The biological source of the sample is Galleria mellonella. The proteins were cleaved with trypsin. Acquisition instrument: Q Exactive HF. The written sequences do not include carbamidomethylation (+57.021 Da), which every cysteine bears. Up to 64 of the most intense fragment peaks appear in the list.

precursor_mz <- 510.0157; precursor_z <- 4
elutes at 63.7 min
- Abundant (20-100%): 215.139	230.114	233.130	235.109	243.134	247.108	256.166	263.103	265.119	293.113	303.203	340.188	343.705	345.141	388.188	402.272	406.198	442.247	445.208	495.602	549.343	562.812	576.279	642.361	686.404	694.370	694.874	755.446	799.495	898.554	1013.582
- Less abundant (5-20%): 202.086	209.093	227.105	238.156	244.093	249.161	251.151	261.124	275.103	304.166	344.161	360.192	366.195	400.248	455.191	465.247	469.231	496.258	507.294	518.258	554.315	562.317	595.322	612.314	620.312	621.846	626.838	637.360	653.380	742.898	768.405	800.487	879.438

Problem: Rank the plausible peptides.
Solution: EYLEPYTQDVLHFVGVK [0.99]

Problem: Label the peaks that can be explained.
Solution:
- int EP-H2O, 209.093
- int LE-CO, 215.139
- int EP, 227.105
- int TQ, 230.114
- int PY-CO, 233.130
- int LE, 243.134
- int QD, 244.093
- int LH, 251.151
- int VGV, 256.166
- int PY, 261.124
- a2, 265.119
- b2-H2O, 275.103
- b2, 293.113
- y3, 303.203
- int FVG, 304.166
- int LEP, 340.188
- y6 2+, 343.705
- int TQD, 345.141
- b3-H2O, 388.188
- y7 2+, 400.248
- y4, 402.272
- b3, 406.198
- int DVLH, 465.247
- y9 2+, 507.294
- y5, 549.343
- y10-H2O 2+, 562.317
- y10-NH3 2+, 562.812
- y11 2+, 621.846
- y6, 686.404
- y12-H2O 2+, 694.370
- y12-NH3 2+, 694.874
- y13-H2O 2+, 742.898
- y7, 799.495
- y8, 898.554
- y9, 1013.582

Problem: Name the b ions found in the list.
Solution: b2 and b3.

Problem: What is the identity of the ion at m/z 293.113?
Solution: m/z 293.113 is assigned as b2, that is, the first 2 residues (EY), charge 1+.

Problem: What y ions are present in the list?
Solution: y3, y4, y5, y6, y7, y8, y9 and y11.

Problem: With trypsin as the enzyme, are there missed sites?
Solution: Missed cleavages: none.